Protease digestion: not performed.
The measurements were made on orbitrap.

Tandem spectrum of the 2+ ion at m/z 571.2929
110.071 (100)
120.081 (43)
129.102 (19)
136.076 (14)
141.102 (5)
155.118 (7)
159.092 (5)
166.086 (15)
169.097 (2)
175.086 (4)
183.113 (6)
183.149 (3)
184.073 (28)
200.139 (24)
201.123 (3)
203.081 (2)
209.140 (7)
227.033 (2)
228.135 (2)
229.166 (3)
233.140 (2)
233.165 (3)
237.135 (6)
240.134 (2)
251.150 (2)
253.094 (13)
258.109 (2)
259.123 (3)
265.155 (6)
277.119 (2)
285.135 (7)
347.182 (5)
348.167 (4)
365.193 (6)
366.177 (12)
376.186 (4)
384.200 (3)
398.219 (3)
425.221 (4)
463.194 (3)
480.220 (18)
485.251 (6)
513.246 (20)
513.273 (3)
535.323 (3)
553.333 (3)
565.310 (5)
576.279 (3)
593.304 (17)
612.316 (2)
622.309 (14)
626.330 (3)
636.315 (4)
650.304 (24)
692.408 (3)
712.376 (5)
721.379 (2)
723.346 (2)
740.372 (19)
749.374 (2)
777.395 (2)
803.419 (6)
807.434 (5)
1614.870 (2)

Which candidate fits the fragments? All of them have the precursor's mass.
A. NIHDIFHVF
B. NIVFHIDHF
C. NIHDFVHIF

(A)
How many b and y ions does each candidate match? 8 for A, 2 for B and 5 for C.

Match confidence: 0.99
Identified fragments: y(1) +F (166.086) | y(2) +V (265.155) | y(6) (777.395) | b(2) +NI (228.135) | b(3) +H (365.193) | b(4) +D (480.220) | b(5) +I (593.304) | b(6) +F (740.372) | b(3)-H2O (347.182) | b(3)-NH3 (348.167) | b(4)-NH3 (463.194) | b(5)-NH3 (576.279) | b(6)-NH3 (723.346) | a(2) (200.139) | a(5) (565.310) | a(6) (712.376) | internal HV-CO (209.140) | internal HV (237.135) | internal IH (251.150) | internal HD (253.094) | internal FH (285.135) | internal IHD (366.177) | internal DIF (376.186) | internal IFH (398.219) | internal HDIF (513.246) | immonium H (110.071) | immonium F (120.081)